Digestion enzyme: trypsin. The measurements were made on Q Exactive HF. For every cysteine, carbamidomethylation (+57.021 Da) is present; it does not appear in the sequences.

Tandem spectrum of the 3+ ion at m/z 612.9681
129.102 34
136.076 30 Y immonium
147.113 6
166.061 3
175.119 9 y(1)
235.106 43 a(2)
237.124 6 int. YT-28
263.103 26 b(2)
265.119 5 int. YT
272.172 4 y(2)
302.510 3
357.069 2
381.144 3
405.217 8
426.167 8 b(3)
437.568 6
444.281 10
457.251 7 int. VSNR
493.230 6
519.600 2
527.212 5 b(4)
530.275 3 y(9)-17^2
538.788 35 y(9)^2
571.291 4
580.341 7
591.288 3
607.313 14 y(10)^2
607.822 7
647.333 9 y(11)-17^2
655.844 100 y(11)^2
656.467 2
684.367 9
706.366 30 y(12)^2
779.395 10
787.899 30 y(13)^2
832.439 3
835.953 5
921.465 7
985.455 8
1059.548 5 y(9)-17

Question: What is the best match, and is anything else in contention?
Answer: DFYTPHPNVSNRHPR
Estimated confidence: 0.99

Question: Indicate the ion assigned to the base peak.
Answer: Peak m/z 655.844 -> y(11)^2: the last 11 residues (PHPNVSNRHPR), charge 2+.

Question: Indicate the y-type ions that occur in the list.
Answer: y1, y2, y9, y10, y11, y12 and y13.